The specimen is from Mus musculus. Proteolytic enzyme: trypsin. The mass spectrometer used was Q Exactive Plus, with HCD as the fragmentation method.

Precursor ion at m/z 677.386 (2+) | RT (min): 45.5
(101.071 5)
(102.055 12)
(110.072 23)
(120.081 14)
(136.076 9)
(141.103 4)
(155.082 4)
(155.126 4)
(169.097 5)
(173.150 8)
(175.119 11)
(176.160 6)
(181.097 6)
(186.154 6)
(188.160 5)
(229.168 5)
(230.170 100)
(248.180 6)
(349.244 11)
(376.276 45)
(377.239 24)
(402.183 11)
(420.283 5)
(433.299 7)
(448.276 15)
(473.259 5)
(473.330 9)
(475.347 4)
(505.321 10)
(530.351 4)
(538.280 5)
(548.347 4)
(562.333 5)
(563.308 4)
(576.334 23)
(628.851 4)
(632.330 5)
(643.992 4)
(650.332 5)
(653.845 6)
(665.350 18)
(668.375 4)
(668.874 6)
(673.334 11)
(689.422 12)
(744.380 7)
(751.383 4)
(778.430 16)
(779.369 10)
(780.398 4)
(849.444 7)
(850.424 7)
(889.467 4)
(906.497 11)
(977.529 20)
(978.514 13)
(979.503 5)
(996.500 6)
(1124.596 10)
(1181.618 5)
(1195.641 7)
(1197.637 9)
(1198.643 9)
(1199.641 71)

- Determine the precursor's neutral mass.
  The calculation (m/z − 1.00728) × 2 returns 1352.757 Da.

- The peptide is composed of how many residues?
  Number of residues: 7.

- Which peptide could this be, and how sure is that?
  {"[TMT6plex]-FAQLC[Carbamidomethyl]EK[TMT6plex]": "99%"}

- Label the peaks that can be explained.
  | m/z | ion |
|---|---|
| 230.17 | cleaved tag |
| 376.28 | y1 |
| 377.24 | b1 |
| 576.33 | b3 |
| 977.53 | y6 |
| 665.35 | y3 |
| 778.43 | y4 |
| 448.28 | b2 |
| 120.08 | imm F |
| 689.42 | b4 |
| 102.06 | imm E |
| 349.24 | a1 |
| 906.50 | y5 |
| 402.18 | internal QLC[Carbamidomethyl] |
| 505.32 | y2 |
| 849.44 | b5 |
| 668.87 | precursor-NH3(2+) |
| 101.07 | imm Q |
| 420.28 | a2 |
| 889.47 | y5-NH3 |
| 668.38 | precursor-H2O(2+) |

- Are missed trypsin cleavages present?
  Zero.

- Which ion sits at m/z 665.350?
  Identity of m/z 665.350: y3 - the last 3 residues (CEK), charge 1+.

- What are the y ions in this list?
  y1, y2, y3, y4, y5 and y6.